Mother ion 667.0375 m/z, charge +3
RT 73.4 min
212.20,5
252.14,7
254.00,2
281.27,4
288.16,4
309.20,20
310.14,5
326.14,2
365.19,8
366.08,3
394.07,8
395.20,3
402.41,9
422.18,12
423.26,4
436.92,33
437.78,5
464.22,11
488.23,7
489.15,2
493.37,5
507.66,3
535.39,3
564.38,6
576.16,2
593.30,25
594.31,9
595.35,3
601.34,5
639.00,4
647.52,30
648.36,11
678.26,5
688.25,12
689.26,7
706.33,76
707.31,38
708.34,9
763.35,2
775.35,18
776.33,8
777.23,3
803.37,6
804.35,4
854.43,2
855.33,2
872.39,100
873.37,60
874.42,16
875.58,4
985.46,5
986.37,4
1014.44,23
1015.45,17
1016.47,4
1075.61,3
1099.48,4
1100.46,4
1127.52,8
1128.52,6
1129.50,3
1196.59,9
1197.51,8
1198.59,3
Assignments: 288.16 = y2; 488.23 = y4; 601.34 = y5; 688.25 = y6; 775.35 = y7; 872.39 = y8; 436.92 = y8^2; 985.46 = y9; 493.37 = y9^2; 1099.48 = y10; 1196.59 = y11; 252.14 = b2; 365.19 = b3; 464.22 = b4; 593.30 = b5; 706.33 = b6; 803.37 = b7; 402.41 = b7^2; 1014.44 = b9; 507.66 = b9^2; 1127.52 = b10; 564.38 = b10^2; 854.43 = y8-H2O; 576.16 = b5-NH3; 647.52 = y12^2 or b12-H2O^2; 489.15 = y4+i; 594.31 = b5+i; 707.31 = b6+i; 776.33 = y7+i; 804.35 = b7+i; 873.37 = y8+i; 986.37 = y9+i; 1015.45 = b9+i; 1128.52 = b10+i; 1197.51 = y11+i
Best match: NHLVEIPPNLPSSLAELR (99%)
PTMs: none | Formula: C89H147N25O27 | Precursor error: +0.4 ppm | Explained intensity: 79% | Cleavages seen: 14 of 17 | Precursor neutral mass: 1998.091 Da | Residues whose order the peaks leave open: N1-H2, A15-E16, L17-R18

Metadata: The sample was obtained from Sus scrofa domesticus. Explants homogenized in Tris with inhibitors, reduced with DTT, alkylated with iodoacetamide, GuHCl resuspension, trypsin digestion, C18 SPE; nanoLC on 50 cm EASY-Spray C18, 60 min gradient, Orbitrap Fusion Lumos DDA with CID ion-trap MS2. Sample details: material: articular cartilage explant; medium: SILAC DMEM with 10% dialyzed FBS, heavy arginine and lysine. Enzyme used for proteolysis: trypsin. Instrument and fragmentation method: Orbitrap Fusion Lumos, HCD. Fragments were measured at unit resolution, so match them within 0.5 m/z.